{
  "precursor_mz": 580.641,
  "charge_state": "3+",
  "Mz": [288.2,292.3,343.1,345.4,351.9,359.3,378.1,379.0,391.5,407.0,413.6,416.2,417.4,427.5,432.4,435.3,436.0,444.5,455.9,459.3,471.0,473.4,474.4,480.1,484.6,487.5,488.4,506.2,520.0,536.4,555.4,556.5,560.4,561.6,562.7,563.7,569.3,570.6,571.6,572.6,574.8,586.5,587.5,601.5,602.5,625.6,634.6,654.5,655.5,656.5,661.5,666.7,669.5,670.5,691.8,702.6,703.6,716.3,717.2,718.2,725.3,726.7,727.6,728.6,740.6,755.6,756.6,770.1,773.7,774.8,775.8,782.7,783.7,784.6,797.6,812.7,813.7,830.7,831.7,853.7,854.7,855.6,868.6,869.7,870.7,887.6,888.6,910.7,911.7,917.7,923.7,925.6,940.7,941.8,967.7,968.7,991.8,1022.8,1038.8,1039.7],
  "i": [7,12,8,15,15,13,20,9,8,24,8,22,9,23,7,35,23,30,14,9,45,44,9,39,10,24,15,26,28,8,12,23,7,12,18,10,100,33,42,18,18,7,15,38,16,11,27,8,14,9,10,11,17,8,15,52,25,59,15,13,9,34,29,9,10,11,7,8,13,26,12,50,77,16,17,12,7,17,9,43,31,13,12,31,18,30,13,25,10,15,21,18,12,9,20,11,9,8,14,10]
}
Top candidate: YKVDYIAGGATQNAIR
ID confidence: high
Mods: none; Elemental formula: C77H122N22O24; Monoisotopic mass: 1738.9002 Da; Backbone bonds with an ion: 13 of 15; Neutral mass: 1738.901 Da; Order not shown by the fragments: Y1-K2, D4-Y5
Assignments: 288.2 = y2, 292.3 = b2, 359.3 = y3, 391.5 = b3, 416.2 = y8++, 427.5 = b7++, 444.5 = y9++, 455.9 = b8++, 473.4 = y4, 474.4 = y4 iso1, 480.1 = y10++, 484.6 = b9++, 520.0 = b10++, 536.4 = y11++, 601.5 = y5, 602.5 = y5 iso1, 634.6 = b12++, 669.5 = b5, 670.5 = b5 iso1, 691.8 = b13++, 702.6 = y6, 703.6 = y6 iso1, 725.3 = y14++, 755.6 = y7-H2O, 773.7 = y7, 782.7 = b6, 783.7 = b15++, 830.7 = y8, 831.7 = y8 iso1, 853.7 = b7, 887.6 = y9, 888.6 = y9 iso1, 910.7 = b8, 911.7 = b8 iso1, 967.7 = b9, 968.7 = b9 iso1, 1038.8 = b10, 1039.7 = b10 iso1

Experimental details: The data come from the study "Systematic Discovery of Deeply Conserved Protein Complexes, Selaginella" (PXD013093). Material from Selaginella moellendorffii was analysed. Sample conditions: run type: fraction series; material: green tissue; extract: native protein extract, size exclusion chromatography; fraction: SEC fraction 23. Cleaved with trypsin. Recorded on Orbitrap Fusion Lumos. Fragment masses are of low resolution, good to about 0.5 m/z.